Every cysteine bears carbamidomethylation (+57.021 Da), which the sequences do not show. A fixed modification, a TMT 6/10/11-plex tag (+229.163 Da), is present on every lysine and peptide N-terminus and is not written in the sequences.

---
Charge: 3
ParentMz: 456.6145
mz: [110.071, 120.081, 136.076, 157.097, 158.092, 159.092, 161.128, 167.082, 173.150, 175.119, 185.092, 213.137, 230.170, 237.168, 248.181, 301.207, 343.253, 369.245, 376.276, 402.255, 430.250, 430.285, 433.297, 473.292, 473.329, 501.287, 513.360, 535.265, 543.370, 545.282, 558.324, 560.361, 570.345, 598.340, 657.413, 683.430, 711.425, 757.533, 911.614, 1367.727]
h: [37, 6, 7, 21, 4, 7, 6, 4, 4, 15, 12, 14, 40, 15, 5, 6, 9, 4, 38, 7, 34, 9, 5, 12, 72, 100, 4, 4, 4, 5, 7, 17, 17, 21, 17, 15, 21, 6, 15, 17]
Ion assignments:
157.097 → internal-PS-CO
167.082 → internal-PS-H2O
185.092 → internal-PS
230.170 → cleaved tag
237.168 → y2++
301.207 → b1+
376.276 → y1+
402.255 → a2+
430.250 → b2+
473.292 → a3+
473.329 → y2+
501.287 → b3+
560.361 → y3+
570.345 → a4+
598.340 → b4+
657.413 → y4+
683.430 → a5+
711.425 → b5+
Best hit: AEAPLPSPK 0.99
Elemental formula: C57[13C]8H108N12[15N]2O17 | Theoretical neutral mass: 1366.8226 Da | Error: -0.7 ppm | Share of listed intensity explained: 71% | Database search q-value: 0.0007 | Neutral mass: 1366.822 Da

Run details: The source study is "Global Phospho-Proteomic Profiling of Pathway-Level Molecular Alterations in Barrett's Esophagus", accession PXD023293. The specimen is from Homo sapiens. Conditions of this sample: material: esophageal biopsy; multiplexed: Barrett's esophagus, paired adjacent normal and non-Barrett's control biopsies. Protein digestion was performed with trypsin. Spectra from Q Exactive HF-X. Fragment m/z values are singly charged equivalents where a charge could be assigned, and as recorded otherwise.